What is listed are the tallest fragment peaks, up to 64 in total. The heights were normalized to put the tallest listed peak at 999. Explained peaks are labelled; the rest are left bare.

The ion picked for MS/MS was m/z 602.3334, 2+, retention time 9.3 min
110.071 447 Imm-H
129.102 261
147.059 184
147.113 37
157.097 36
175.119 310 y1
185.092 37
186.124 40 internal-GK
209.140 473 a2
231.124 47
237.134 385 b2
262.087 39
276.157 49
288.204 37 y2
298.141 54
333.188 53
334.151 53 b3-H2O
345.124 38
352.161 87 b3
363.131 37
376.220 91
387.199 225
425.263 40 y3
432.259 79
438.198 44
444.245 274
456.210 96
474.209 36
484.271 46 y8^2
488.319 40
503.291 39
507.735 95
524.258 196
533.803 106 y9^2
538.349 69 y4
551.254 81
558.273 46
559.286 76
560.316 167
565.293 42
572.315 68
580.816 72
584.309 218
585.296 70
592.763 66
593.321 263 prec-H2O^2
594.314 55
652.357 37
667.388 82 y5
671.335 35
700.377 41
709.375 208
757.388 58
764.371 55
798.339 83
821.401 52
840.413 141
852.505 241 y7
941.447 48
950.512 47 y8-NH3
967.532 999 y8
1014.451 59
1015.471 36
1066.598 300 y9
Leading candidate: HVDGKELHIR 0.99
Modified residues: none
Theoretical neutral mass: 1202.6520 Da
Mass error: +0.2 ppm
Intensity explained: 51%
Cleavages seen: 8 of 9
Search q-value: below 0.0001

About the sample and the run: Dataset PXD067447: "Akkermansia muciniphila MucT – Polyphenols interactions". Organism: Akkermansia muciniphila ATCC BAA-835. Recorded for this sample: strain: MucT (ATCC BAA-835); material: cells; medium: basal medium; treatment: vehicle control; time: 12 h. For digestion, trypsin was used. The fragmentation method was HCD, and the measurements were made on Orbitrap Exploris 480.